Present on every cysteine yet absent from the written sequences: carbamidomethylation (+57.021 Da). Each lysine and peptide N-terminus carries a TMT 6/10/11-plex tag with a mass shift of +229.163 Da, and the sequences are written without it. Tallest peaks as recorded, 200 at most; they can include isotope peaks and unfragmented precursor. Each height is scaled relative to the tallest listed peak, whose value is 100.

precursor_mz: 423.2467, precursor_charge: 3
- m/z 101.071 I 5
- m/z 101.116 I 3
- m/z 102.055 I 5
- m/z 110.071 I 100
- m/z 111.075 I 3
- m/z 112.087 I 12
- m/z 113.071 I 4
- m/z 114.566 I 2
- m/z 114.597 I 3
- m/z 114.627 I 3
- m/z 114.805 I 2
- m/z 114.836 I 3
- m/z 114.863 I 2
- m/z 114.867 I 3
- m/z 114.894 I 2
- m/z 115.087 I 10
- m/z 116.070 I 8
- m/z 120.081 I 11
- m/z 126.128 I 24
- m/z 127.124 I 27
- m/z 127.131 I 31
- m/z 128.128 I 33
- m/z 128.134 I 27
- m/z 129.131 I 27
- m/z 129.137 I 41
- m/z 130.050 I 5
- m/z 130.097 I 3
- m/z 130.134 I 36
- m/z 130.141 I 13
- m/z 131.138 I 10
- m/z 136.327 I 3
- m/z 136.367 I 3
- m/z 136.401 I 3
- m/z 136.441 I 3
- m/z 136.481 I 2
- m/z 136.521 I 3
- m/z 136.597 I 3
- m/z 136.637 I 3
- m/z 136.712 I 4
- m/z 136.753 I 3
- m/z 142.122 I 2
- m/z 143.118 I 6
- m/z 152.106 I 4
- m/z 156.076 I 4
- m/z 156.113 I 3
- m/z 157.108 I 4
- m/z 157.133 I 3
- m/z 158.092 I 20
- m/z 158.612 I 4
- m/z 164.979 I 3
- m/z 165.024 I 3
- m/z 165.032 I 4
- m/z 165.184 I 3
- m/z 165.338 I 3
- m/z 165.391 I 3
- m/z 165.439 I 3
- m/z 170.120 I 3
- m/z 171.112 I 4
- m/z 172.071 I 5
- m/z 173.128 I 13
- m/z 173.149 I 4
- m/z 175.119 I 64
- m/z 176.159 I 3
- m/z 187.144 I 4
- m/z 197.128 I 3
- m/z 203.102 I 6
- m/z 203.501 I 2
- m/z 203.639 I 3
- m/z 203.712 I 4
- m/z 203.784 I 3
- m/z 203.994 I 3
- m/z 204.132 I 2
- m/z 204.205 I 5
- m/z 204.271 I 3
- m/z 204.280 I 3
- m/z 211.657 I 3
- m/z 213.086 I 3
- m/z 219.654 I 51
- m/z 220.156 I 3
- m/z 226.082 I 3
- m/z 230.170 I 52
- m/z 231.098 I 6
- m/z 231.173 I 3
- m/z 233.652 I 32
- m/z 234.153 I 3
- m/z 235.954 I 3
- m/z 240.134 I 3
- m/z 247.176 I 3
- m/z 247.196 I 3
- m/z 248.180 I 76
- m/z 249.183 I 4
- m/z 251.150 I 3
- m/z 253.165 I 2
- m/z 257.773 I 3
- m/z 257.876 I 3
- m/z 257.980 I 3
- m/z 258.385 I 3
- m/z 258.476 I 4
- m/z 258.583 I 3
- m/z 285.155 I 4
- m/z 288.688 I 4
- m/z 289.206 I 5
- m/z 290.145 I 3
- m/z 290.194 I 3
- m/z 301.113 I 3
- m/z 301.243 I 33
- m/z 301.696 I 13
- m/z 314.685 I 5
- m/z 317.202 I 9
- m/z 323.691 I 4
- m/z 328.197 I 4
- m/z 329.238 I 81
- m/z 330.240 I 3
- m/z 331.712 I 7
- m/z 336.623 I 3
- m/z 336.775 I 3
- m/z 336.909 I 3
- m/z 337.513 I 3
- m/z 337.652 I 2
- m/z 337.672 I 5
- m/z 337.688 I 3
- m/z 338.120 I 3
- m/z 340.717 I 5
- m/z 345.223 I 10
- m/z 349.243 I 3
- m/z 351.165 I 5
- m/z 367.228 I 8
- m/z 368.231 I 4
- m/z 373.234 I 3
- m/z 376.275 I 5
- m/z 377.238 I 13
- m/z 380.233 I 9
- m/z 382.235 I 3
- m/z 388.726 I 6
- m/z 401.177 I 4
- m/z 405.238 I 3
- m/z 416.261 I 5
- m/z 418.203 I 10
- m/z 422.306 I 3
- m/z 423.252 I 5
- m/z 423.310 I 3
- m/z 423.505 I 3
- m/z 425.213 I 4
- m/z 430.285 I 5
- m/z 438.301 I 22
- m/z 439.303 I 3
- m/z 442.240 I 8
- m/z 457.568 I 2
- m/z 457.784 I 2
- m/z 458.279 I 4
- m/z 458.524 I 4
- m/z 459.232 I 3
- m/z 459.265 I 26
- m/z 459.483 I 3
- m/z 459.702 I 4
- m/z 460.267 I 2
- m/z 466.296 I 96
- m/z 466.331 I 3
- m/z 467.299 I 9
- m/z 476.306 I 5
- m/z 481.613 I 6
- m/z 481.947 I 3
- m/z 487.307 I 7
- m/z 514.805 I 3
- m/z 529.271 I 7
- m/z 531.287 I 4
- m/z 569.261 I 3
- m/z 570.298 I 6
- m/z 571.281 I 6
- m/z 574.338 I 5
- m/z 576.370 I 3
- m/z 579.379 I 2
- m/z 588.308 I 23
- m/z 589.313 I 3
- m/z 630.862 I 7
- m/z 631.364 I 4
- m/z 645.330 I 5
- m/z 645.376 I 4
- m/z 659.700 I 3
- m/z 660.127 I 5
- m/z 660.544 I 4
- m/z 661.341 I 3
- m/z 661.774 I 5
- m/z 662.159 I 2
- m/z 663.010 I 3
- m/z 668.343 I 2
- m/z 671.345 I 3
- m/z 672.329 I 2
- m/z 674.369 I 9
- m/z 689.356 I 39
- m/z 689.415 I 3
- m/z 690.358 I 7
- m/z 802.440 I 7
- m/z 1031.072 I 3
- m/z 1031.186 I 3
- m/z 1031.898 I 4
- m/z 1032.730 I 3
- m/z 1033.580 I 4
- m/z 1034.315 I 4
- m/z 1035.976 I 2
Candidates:
#1 VHLTENGLR, probability 0.99
Mods: only the fixed ones; Chemical formula: C52[13C]4H95N16[15N]O16; Monoisotopic mass: 1266.7247 Da; Mass error: -5.1 ppm; Intensity explained: 59%; Organism: Mus musculus
Fragment ions:
- Imm-E, 102.055
- Imm-H, 110.071
- Imm-H 13C, 111.075
- Imm-R-NH3, 112.087
- tag reporter, 126.128
- tag reporter, 127.124
- tag reporter, 127.131
- tag reporter, 128.128
- tag reporter, 128.134
- tag reporter, 129.131
- tag reporter, 129.137
- tag reporter, 130.134
- tag reporter, 130.141
- tag reporter, 131.138
- int GL-CO, 143.118
- y1-H2O, 157.108
- y1-NH3, 158.092
- int GL, 171.112
- int NG, 172.071
- y1, 175.119
- int TE-CO, 203.102
- int TE-H2O, 213.086
- whole tag, 230.170
- int TE, 231.098
- whole tag 13C, 231.173
- b2 2+, 233.652
- b2 2+ 13C, 234.153
- int HL, 251.150
- int NGL, 285.155
- b3 2+, 290.194
- int ENG, 301.113
- a1, 301.243
- y3-NH3, 328.197
- b1, 329.238
- b1 13C, 330.240
- b4-H2O 2+, 331.712
- b4 2+, 340.717
- y3, 345.223
- b5 2+, 405.238
- a2, 438.301
- a2 13C, 439.303
- y4-NH3, 442.240
- y4, 459.265
- y4 13C, 460.267
- b2, 466.296
- b2 13C, 467.299
- y5-H2O, 570.298
- y5-NH3, 571.281
- b3, 579.379
- y5, 588.308
- y5 13C, 589.313
- y6-H2O, 671.345
- y6-NH3, 672.329
- y6, 689.356
- y6 13C, 690.358
- y7, 802.440

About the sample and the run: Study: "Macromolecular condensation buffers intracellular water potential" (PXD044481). The sample material stems from Mus musculus. Experimental condition: material: primary lung fibroblasts; tmt channels: control, hypoosmotic, hyperosmotic, low temperature, high temperature (duplicates) mixed in one run. The protease used was trypsin. Spectra from Q Exactive, fragmentation method HCD.